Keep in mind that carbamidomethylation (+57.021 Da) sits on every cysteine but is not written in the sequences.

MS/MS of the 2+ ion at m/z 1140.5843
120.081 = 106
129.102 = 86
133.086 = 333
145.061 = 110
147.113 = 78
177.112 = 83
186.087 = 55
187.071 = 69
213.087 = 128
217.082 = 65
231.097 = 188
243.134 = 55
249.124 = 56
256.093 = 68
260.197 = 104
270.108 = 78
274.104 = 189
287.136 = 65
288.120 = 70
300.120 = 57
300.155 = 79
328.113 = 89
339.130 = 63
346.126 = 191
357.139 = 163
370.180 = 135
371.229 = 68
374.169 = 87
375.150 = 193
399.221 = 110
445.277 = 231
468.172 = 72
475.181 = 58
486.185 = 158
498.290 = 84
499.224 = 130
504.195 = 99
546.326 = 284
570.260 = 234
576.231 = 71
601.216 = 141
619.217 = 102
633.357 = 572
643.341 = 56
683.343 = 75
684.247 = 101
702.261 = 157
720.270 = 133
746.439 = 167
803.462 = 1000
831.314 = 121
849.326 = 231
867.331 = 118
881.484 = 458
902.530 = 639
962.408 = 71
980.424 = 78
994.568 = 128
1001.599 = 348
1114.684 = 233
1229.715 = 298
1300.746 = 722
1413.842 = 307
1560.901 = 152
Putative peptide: SGETEDTFIADLVVGLSTGQIK
Assignment confidence: firm
Also possible: n/a
PTMs: none
Molecular formula: C99H162N24O37
Monoisotopic mass: 2279.1533 Da
Mass error: +0.3 ppm
Share of listed intensity explained: 79%
Observed mass: 2279.154 Da
Fragment ions: 120.081: imm(F), 129.102: y(1)-H2O+, 145.061: b(2)+, 147.113: y(1)+, 186.087: int GQ, 187.071: int GE, 213.087: int ET-H2O, 217.082: int DT, 231.097: int ET, 249.124: int TF, 256.093: b(3)-H2O+, 260.197: y(2)+, 270.108: int GET-H2O, 274.104: b(3)+, 287.136: int TGQ, 288.120: int GET, 300.155: int IAD, 328.113: int TED-H2O, 346.126: int TED, 357.139: b(4)-H2O+, 371.229: y(3)-NH3+, 374.169: int STGQ, 375.150: b(4)+, 399.221: int ADLV, 445.277: y(4)+, 486.185: b(5)-H2O+, 504.195: b(5)+, 546.326: y(5)+, 601.216: b(6)-H2O+, 619.217: b(6)+, 633.357: y(6)+, 702.261: b(7)-H2O+, 720.270: b(7)+, 746.439: y(7)+, 803.462: y(8)+, 849.326: b(8)-H2O+, 867.331: b(8)+, 902.530: y(9)+, 962.408: b(9)-H2O+, 980.424: b(9)+, 1001.599: y(10)+, 1114.684: y(11)+, 1229.715: y(12)+, 1300.746: y(13)+, 1413.842: y(14)+, 1560.901: y(15)+

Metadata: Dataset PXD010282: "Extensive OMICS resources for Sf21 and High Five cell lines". Organisms in this study: Spodoptera frugiperda and Trichoplusia ni. Proteins were digested with trypsin. Fragments with a clear isotope pattern were recalculated as singly charged ions.